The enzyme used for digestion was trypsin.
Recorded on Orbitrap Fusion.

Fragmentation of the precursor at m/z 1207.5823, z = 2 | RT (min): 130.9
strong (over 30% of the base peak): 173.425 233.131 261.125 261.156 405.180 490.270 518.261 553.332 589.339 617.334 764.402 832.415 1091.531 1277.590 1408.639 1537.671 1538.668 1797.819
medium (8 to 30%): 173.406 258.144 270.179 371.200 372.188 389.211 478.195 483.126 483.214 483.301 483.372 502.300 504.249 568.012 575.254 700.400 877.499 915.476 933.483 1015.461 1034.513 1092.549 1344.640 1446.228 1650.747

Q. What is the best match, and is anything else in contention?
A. M[+15.9949]ISGLVFLEMAN[+0.9840]GTTSNEIQNK [very strong, 98%]

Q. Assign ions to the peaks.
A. 1277.590 -> y(12); 1091.531 -> y(10); 617.334 -> b(6); 1408.639 -> y(13); 764.402 -> b(7); 518.261 -> b(5); 490.270 -> a(5); 233.131 -> a(2); 1797.819 -> y(16); 261.125 -> b(2); 405.180 -> b(4); 1538.668 -> y(14) isotope; 1537.671 -> y(14); 589.339 -> a(6); 553.332 -> b(6)-CH4SO; 261.156 -> y(2); 832.415 -> y(7); 502.300 -> y(4); 389.211 -> y(3); 371.200 -> y(3)-H2O; 700.400 -> b(7)-CH4SO; 258.144 -> internal ISG; 1034.513 -> y(9); 1650.747 -> y(15); 877.499 -> b(8); 372.188 -> y(3)-NH3; 270.179 -> internal GLV

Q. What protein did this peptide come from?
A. Cell wall-binding repeat protein (CLOSTASPAR_06705, C0DBP8, [Clostridium] asparagiforme), residues 294 to 315.